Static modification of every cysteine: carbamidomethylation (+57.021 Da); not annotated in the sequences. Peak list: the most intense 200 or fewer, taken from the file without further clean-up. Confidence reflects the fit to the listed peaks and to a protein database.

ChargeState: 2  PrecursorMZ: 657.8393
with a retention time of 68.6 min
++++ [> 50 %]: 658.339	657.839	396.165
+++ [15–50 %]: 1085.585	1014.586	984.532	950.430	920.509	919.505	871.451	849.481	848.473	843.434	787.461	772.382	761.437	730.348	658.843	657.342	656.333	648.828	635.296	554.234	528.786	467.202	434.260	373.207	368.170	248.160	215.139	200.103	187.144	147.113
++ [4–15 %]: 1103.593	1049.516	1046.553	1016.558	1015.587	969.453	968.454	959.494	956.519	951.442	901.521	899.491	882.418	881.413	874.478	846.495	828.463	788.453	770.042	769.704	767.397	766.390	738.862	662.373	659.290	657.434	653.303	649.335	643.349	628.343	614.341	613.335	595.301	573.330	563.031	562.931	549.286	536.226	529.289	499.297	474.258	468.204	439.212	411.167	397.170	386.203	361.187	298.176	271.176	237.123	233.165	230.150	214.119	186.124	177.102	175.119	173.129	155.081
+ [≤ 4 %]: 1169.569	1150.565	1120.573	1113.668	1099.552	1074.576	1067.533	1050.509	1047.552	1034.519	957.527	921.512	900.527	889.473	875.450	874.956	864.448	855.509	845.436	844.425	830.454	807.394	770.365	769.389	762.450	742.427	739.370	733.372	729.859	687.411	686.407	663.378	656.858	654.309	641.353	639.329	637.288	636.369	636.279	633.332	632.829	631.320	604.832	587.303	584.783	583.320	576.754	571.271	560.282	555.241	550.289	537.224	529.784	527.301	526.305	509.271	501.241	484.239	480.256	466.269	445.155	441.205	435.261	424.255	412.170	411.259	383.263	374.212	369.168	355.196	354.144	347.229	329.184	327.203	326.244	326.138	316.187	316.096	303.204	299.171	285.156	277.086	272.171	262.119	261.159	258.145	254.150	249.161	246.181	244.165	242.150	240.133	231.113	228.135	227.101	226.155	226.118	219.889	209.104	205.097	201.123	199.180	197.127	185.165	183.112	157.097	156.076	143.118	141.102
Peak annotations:
147.11  y1
173.13  int. VT-CO
183.11  int. VT-H2O
201.12  int. VT
209.10  int. HA
230.15  y2-H2O
231.11  a2
240.13  int. ASV-H2O
248.16  y2
249.16  y2 13C
258.15  int. ASV
347.23  y3
368.17  a3
396.17  b3
397.17  b3 13C
434.26  y4
435.26  y4 13C
441.21  b8^2
467.20  b4
468.20  b4 13C
528.79  y10^2
529.29  y10^2 13C
536.23  b5-H2O
549.29  y5
550.29  y5 13C
554.23  b5
555.24  b5 13C
584.78  b11^2
635.30  b6-H2O
636.28  b6-NH3
648.83  precursor-H2O^2
649.34  precursor-H2O^2 13C
653.30  b6
654.31  b6 13C
657.84  precursor^2
658.34  precursor^2 13C
658.84  precursor^2 13C2
662.37  y6
663.38  y6 13C
761.44  y7
766.39  b7
767.40  b7 13C
830.45  y8-H2O
848.47  y8
849.48  y8 13C
881.41  b8
882.42  b8 13C
919.51  y9
920.51  y9 13C
921.51  y9 13C2
950.43  b9-H2O
968.45  b9
969.45  b9 13C
Suggested sequence: [Gln->pyro-Glu]-QFHASVIDSVTK [0.99]
Modifications: cyclisation to pyroglutamate on the N-terminus; Mass error: +1.9 ppm; Explained intensity: 47%; From protein: Sacsin (SACS, Q9NZJ4); Organism: Homo sapiens; Order not fixed by the main ion series: Q1-F2

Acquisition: Sample from Homo sapiens. Recorded for this sample: strain: NB4; material: cells; medium: RPMI-1640; method: label-free nanoLC-MS/MS, Q Exactive, Top10 HCD. Proteolysis was carried out with trypsin. Method used for fragmentation: HCD.